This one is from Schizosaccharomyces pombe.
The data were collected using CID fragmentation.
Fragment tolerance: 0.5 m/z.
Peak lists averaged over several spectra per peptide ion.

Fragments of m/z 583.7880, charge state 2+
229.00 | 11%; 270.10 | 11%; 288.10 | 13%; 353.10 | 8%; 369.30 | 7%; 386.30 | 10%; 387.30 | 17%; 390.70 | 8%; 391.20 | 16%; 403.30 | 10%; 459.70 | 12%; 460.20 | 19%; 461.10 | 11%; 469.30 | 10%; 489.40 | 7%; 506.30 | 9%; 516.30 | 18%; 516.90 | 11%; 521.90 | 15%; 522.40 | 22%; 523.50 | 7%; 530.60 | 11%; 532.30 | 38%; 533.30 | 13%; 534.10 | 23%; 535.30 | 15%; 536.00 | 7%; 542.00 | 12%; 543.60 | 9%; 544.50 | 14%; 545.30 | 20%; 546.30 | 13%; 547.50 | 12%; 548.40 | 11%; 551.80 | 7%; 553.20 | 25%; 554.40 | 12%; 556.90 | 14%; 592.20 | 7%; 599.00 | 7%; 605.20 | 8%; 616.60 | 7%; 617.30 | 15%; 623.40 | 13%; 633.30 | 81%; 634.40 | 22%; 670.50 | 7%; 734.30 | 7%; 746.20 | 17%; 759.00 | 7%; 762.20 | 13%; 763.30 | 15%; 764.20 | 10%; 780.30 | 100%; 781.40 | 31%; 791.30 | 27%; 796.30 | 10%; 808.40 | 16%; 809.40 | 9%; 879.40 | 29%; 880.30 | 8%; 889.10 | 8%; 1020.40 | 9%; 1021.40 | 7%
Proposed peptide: GTEVFTEQQK
Confidence: almost certain
Modified residues: none
Share of listed intensity explained: 47%
Cleavages seen: 6 of 9
Protein match: Putative glutamine amidotransferase-like protein C13C5.04 (SPAC13C5.04, Q09686)
Residues: 213-222
What each peak is: 780.30 is y6; 633.30 is y5; 532.30 is y4; 781.40 is y6 iso1; 879.40 is y7; 534.10 is b5; 634.40 is y5 iso1; 516.30 is b5-H2O; 387.30 is b4; 763.30 is y6-NH3; 617.30 is b6-H2O; 533.30 is y4 iso1; 288.10 is b3; 270.10 is b3-H2O; 403.30 is y3; 1020.40 is b9; 390.70 is y6^2; 880.30 is y7 iso1; 369.30 is b4-H2O